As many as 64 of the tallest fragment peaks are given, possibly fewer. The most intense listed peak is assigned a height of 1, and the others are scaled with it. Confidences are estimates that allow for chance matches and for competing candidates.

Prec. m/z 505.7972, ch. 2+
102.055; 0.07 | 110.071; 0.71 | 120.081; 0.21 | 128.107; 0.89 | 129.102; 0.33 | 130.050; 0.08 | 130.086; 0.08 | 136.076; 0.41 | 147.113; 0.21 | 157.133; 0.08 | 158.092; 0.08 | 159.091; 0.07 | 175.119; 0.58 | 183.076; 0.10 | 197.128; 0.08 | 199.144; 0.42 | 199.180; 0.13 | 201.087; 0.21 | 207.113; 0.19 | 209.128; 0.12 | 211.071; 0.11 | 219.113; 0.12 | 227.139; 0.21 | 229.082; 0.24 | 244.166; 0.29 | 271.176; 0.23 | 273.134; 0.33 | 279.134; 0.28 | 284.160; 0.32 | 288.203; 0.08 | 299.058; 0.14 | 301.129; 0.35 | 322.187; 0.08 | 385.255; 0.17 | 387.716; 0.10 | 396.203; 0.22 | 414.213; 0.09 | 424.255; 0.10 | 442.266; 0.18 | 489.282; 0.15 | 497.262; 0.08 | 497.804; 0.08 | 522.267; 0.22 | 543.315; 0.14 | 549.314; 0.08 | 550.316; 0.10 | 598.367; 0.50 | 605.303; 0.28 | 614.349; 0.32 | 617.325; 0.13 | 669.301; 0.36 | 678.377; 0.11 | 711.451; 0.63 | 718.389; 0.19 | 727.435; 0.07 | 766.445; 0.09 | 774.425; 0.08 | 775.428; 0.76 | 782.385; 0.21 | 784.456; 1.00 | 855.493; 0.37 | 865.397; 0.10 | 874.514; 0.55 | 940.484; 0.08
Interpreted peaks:
147.113	y1
244.166	y2
442.266	y4
543.315	y5
614.349	y6
727.435	y7
784.456	y8
855.493	y9
227.139	b2
284.160	b3
129.102	y1-H2O
130.086	y1-NH3
424.255	y4-H2O
766.445	y8-H2O
209.128	b2-H2O
128.107	a1
199.144	a2
Assignment: [Acetyl]-LAGLATPTPK (80%)

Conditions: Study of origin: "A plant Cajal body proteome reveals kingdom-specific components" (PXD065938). Sample origin: Nicotiana benthamiana. Sample details: material: leaf nuclear fractions and isolated Cajal bodies; extract: fluorescence-activated sorted nuclei and particles, crosslink reversed; method: label-free, Orbitrap Exploris 480, top20 HCD; pooled peak list. Proteolysis: trypsin. Fragments with a clear isotope pattern were recalculated as singly charged ions.